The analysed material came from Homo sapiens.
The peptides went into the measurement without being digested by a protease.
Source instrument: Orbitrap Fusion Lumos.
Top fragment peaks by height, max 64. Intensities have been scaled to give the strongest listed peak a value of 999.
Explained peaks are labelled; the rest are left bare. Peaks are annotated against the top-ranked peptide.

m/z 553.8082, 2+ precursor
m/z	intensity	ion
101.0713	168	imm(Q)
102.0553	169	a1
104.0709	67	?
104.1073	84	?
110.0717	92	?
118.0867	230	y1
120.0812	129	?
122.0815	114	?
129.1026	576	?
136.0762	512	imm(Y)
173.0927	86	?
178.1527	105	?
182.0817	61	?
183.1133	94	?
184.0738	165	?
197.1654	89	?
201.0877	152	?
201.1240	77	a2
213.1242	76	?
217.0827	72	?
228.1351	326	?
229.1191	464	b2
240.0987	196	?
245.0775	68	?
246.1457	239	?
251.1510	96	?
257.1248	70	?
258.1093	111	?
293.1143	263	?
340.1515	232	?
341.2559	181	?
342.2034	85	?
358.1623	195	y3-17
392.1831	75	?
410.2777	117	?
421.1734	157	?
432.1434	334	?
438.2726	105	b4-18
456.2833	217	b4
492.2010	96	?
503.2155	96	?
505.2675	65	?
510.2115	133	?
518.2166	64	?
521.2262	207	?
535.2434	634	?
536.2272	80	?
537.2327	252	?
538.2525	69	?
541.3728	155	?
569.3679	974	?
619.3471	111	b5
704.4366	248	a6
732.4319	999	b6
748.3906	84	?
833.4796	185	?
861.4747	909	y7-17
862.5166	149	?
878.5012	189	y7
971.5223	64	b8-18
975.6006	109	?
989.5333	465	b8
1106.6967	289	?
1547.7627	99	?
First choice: EVVKYLQEV (70%); alternatively EVVKYLEQV (25%)
These differ by one swap of neighbours.
Measured neutral mass: 1105.602 Da